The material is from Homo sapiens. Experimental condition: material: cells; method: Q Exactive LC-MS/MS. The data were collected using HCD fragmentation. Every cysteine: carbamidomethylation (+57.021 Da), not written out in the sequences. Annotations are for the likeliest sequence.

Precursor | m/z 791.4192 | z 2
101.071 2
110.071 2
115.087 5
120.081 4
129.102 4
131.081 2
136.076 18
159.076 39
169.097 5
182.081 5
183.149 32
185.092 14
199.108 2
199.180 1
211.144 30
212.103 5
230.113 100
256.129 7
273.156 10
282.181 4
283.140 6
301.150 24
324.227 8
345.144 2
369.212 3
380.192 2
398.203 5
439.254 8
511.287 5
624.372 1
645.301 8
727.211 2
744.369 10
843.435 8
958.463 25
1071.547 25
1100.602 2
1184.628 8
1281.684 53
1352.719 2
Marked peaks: 182.08 -> y1, 345.14 -> y2, 645.30 -> y5, 744.37 -> y6, 843.44 -> y7, 958.46 -> y8, 1071.55 -> y9, 1184.63 -> y10, 1281.68 -> y11, 1352.72 -> y12, 159.08 -> b2, 230.11 -> b3, 301.15 -> b4, 398.20 -> b5, 511.29 -> b6, 624.37 -> b7, 212.10 -> b3-H2O, 283.14 -> b4-H2O, 380.19 -> b5-H2O, 131.08 -> a2, 273.16 -> a4, 169.10 -> int(AP), 183.15 -> int(PI-CO), 211.14 -> int(PI), 282.18 -> int(API), 324.23 -> int(PII), 439.25 -> int(PIID), 136.08 -> immonium Y
Proposed sequence: TGAAPIIDVVRSGYY
Posterior probability: 0.99
Elemental formula: C72H112N18O22
Calculated mass: 1580.8199 Da
Mass error: +2.5 ppm
Share of listed intensity explained: 91%
Bond coverage: 11 of 14
From protein: Large ribosomal subunit protein uL15 (RPL27A, P46776)
Position in protein: 95-109